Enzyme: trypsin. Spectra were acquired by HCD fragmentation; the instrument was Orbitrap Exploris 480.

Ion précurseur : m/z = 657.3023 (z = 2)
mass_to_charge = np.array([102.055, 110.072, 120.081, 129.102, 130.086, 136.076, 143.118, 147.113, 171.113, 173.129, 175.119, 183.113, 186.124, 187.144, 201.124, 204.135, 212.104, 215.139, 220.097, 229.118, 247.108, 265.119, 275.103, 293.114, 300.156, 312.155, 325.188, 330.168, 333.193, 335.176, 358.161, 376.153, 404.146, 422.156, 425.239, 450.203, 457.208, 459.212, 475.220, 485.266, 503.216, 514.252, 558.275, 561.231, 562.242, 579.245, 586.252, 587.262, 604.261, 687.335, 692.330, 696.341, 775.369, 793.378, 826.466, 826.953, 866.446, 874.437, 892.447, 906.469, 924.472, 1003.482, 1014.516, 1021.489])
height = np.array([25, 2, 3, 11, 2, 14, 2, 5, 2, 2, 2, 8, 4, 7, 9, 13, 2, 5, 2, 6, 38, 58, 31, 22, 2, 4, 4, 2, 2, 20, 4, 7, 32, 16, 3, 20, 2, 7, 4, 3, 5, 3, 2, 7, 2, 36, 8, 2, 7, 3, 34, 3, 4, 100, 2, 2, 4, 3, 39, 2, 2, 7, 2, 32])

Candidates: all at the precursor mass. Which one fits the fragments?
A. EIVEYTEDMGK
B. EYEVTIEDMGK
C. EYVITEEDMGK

B

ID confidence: high
What each peak is: 102.055 (a1); 129.102 (y1-H2O); 130.086 (y1-NH3); 136.076 (immonium Y); 147.113 (y1); 173.129 (int VT-CO); 183.113 (int VT-H2O); 186.124 (y2-H2O); 187.144 (int TI-CO); 201.124 (int VT); 204.135 (y2); 215.139 (int TI); 229.118 (int EV); 265.119 (a2); 275.103 (b2-H2O); 293.114 (b2); 312.155 (int EVT-H2O); 330.168 (int EVT); 335.176 (y3); 358.161 (int IED); 404.146 (b3-H2O); 422.156 (b3); 450.203 (y4); 459.212 (int TIED); 503.216 (b4-H2O); 561.231 (y5-H2O); 579.245 (y5); 604.261 (b5-H2O); 692.330 (y6); 775.369 (y7-H2O); 793.378 (y7); 874.437 (y8-H2O); 892.447 (y8); 1003.482 (y9-H2O); 1021.489 (y9)